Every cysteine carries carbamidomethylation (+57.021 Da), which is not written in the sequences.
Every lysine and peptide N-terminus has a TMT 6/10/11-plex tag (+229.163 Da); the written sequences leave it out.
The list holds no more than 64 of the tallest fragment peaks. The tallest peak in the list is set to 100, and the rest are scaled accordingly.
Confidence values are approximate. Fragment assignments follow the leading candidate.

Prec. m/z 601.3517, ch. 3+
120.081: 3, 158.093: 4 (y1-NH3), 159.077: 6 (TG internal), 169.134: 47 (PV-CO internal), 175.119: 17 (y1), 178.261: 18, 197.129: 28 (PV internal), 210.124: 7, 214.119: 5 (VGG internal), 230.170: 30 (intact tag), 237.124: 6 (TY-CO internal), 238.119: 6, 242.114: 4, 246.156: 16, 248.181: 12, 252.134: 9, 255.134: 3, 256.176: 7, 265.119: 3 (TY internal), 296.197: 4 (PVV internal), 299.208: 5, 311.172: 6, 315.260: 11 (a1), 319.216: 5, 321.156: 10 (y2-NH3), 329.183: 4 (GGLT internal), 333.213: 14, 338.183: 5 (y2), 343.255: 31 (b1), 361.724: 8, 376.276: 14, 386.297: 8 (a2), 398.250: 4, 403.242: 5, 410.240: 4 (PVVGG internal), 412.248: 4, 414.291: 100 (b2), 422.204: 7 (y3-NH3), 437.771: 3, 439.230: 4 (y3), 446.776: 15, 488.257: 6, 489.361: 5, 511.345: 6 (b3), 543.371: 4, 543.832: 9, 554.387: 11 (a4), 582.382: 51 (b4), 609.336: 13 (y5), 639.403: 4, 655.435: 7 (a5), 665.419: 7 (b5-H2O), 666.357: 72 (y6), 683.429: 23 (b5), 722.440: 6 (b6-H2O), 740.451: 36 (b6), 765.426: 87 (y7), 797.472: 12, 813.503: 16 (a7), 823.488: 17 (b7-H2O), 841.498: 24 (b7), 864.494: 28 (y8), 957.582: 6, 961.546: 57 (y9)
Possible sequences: {"LAPATGTPVVGGLTYR": "99%"}
Molecular formula: C79[13C]4H137N20[15N]O23
Explained intensity: 79%
Neutral mass: 1801.033 Da
Residues whose order the peaks leave open: G12-L13

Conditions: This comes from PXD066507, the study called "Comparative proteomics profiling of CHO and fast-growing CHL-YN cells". Origin (species): Cricetulus griseus. Conditions of this sample: tmt channels: CHO-K1-IgG cells, CHL-YN-IgG cells, lung tissue (triplicates); fraction: 12. The digesting enzyme was trypsin. Acquired on Orbitrap Fusion Lumos with HCD.